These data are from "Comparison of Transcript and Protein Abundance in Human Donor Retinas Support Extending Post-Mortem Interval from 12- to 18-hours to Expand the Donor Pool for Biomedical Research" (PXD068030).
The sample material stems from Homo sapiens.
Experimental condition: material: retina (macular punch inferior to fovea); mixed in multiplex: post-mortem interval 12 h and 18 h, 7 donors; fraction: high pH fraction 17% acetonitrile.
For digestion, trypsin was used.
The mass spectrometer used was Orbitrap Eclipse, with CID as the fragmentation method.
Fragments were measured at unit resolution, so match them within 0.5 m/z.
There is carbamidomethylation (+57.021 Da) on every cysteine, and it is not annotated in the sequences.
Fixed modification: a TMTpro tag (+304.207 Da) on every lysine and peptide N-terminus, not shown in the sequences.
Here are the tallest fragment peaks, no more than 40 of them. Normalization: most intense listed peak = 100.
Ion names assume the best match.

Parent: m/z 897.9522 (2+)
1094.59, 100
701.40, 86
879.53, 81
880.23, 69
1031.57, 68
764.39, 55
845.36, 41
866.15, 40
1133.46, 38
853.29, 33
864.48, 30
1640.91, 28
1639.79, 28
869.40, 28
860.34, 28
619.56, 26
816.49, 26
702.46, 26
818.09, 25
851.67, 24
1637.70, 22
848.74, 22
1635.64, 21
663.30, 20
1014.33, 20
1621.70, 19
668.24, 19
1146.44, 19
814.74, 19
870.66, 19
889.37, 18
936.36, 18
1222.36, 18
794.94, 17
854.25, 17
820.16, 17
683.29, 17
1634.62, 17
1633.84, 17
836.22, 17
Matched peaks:
701.40 y5
816.49 y6
1031.57 y8
1146.44 y9
764.39 b4
1094.59 b7
864.48 a5
702.46 y5 13C
Suggested sequence: TNEDQSDQLVWR - good, 90%
Formula: C70[13C]7H120N20[15N]2O27 | Precursor error: +1.7 ppm | Species: Homo sapiens | Precursor neutral mass: 1793.890 Da